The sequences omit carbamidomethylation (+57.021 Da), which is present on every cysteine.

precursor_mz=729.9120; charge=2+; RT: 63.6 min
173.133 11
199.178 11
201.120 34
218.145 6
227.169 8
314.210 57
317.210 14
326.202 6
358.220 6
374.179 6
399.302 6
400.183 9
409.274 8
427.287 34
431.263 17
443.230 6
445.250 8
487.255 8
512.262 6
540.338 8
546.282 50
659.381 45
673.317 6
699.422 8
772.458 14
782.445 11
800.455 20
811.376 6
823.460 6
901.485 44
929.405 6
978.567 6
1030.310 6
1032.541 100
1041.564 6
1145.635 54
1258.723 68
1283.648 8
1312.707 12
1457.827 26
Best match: SLLLKNGWESRR, probability 90%
Modified residues: none
Molecular formula: C64H107N21O18
Precursor mass error: -0.6 ppm
Matched intensity: 49%
Cleavages seen: 4 of 11
Protein's organism: Mus musculus
Residues the ladder does not order: S1-L2, K5-E9, S10-R12
Annotation: 173.133 a2 | 201.120 b2 | 314.210 b3 | 399.302 a4 | 409.274 b4-H2O | 427.287 b4 | 1032.541 y8 | 1041.564 b9 | 1145.635 y9 | 1258.723 y10

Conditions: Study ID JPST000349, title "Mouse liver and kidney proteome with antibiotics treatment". Organism of origin: Mus musculus. The digesting enzyme was trypsin. For these measurements the instrument was TripleTOF 5600.